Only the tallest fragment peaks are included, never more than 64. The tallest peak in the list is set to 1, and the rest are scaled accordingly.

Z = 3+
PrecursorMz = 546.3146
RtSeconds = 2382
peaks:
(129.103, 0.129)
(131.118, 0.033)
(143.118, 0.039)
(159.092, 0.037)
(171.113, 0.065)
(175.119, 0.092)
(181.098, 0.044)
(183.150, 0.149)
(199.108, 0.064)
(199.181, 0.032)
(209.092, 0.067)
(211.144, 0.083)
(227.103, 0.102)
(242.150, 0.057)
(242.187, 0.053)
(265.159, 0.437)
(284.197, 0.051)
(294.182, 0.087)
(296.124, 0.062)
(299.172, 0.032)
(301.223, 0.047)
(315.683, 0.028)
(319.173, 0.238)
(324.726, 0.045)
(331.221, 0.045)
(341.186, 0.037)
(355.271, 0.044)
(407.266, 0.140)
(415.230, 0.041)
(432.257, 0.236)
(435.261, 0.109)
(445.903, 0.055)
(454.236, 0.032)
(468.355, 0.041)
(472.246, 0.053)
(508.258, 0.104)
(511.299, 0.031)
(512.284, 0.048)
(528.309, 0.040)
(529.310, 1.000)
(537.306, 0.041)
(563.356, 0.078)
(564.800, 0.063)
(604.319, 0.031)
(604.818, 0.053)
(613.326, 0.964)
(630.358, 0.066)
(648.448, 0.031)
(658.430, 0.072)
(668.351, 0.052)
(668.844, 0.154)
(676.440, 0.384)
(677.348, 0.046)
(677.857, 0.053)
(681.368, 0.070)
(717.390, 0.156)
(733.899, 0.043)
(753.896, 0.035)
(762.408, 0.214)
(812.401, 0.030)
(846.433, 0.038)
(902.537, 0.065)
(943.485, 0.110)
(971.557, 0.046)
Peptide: EPLLKIPESTPLGSR, probability 99%
Formula: C73H125N19O23; Mass error: +1.5 ppm; Share of listed intensity explained: 70%; Bond coverage: 9 of 14; Precursor neutral mass: 1635.922 Da
Marked peaks:
175.119  y(1)
319.173  y(3)
432.257  y(4)
529.310  y(5)
265.159  y(5)^2
630.358  y(6)
315.683  y(6)^2
717.390  y(7)
846.433  y(8)
943.485  y(9)
472.246  y(9)^2
227.103  b(2)
415.230  y(4)-NH3
511.299  y(5)-H2O
512.284  y(5)-NH3
613.326  y(6)-NH3
209.092  b(2)-H2O
435.261  b(4)-H2O
563.356  b(5)-H2O
676.440  b(6)-H2O
902.537  b(8)-H2O
199.108  a(2)
143.118  internal LG-CO
171.113  internal LG
183.150  internal PL-CO
211.144  internal PL
242.187  internal LK
355.271  internal LLK
468.355  internal LLKI

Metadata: The sample: run type: standard. MS/MS fragmentation: HCD. Sample: chemically synthesised peptides.